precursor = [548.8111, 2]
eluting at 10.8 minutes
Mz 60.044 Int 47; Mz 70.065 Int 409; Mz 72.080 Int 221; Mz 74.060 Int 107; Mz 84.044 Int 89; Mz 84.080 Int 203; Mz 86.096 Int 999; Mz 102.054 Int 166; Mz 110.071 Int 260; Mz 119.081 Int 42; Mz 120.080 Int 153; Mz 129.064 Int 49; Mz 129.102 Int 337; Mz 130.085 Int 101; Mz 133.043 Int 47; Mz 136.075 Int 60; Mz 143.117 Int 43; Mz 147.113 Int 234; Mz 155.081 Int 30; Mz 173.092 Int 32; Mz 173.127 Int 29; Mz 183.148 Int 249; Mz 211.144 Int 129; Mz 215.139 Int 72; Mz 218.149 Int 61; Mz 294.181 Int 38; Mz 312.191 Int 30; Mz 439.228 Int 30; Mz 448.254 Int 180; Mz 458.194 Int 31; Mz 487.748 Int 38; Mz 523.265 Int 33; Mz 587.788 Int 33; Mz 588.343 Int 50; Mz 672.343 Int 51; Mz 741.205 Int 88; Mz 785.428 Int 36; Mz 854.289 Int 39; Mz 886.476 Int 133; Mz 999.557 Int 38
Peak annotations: 147.113: y1 +K, 294.181: y2 +F, 448.254: y4 +PG, 672.343: y6 +SH, 785.428: y7 +L, 886.476: y8 +T, 999.557: y9 +L, 211.144: b2 +PL, 312.191: b3 +T, 129.102: y1-H2O, 130.085: y1-NH3, 183.148: a2, 155.081: int. PG, 215.139: int. LT, 439.228: int. TLSH, 60.044: imm(S), 70.065: imm(P), 74.060: imm(T), 84.080: imm(K-NH3), 86.096: imm(L/I), 110.071: imm(H), 120.080: imm(F)
Peptide candidates:
1. PLTLSHPGFK, 99%
Modified residues: none
Elemental formula: C52H81N13O13
Monoisotopic mass: 1095.6077 Da
Protein match: 2,3-bisphosphoglycerate-independent phosphoglycerate mutase (ipgm-1, G5EFZ1)
Position in protein: 491-500
Measured neutral mass: 1095.608 Da
Cleavage: one end was not made by the enzyme

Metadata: Digestion enzyme: trypsin. Mass spectrometer: 6550 iFunnel Q-TOF LC/MS.